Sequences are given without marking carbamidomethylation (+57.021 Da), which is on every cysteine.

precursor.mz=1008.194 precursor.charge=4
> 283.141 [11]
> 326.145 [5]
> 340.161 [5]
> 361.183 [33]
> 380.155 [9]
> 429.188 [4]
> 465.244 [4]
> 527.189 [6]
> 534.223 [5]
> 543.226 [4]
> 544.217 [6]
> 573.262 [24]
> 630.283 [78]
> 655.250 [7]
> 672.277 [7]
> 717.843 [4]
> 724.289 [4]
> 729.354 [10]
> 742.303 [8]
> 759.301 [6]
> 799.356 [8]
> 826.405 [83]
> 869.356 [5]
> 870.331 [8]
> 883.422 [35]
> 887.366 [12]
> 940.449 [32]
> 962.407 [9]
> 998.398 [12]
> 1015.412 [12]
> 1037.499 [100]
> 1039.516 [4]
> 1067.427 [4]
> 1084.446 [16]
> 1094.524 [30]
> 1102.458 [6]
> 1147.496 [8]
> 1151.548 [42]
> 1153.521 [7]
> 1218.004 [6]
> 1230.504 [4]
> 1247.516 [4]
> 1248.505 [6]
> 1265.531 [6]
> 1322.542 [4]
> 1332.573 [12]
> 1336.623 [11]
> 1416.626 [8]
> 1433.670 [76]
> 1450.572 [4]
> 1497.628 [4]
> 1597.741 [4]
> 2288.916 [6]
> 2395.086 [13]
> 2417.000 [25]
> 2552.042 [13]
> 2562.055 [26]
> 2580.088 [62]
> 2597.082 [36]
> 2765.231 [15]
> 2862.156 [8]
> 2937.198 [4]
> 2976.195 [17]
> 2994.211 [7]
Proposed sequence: QYHDQSQQSYGQGQGYGQHQQYPGQGGPGGPVGPDGER
Confidence: 99%
Formula: C170H241N55O61
Theoretical neutral mass: 4028.7447 Da
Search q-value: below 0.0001
From protein: Nitrogen starvation-induced glutamine rich protein (SMACR_08700, A0A8S8ZMD7)
Precursor neutral mass: 4028.747 Da
Order not shown by the fragments: Q1-H3, Q12-Q14, G15-Y22, G24-Q25, P34-D35, G36-R38
Peak assignments: 283.141 (internal PGQ), 340.161 (internal PGQG), 361.183 (y3), 380.155 (b6 2+), 429.188 (b3), 465.244 (internal PGGPVG), 527.189 (b4-NH3), 543.226 (b9-NH3 2+), 544.217 (b4), 573.262 (y5), 630.283 (y6), 655.250 (b5-NH3), 672.277 (b5), 729.354 (y7), 759.301 (b6), 826.405 (y8), 869.356 (b7-H2O), 870.331 (b7-NH3), 883.422 (y9), 887.366 (b7), 940.449 (y10), 998.398 (b8-NH3), 1015.412 (b8), 1037.499 (y11), 1084.446 (b9-H2O), 1094.524 (y12), 1102.458 (b9), 1151.548 (y13), 1247.516 (b10-H2O), 1248.505 (b10-NH3), 1265.531 (b10), 1322.542 (b11), 1336.623 (y15), 1433.670 (y16), 2288.916 (b20-NH3), 2395.086 (y24), 2417.000 (b21-NH3), 2580.088 (b22-NH3), 2597.082 (b22), 2765.231 (y28), 2862.156 (b25-NH3), 2976.195 (b27-NH3)

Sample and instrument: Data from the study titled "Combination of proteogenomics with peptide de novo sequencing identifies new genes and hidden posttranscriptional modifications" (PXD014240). Derived from Sordaria macrospora. Recorded for this sample: strain: R19027 (wild type); genotype: wild type; genome: PRJNA391581; material: mycelium; time: 7 days; medium: BMM liquid medium; method: trypsin digestion, pH 8. The sample was digested using trypsin.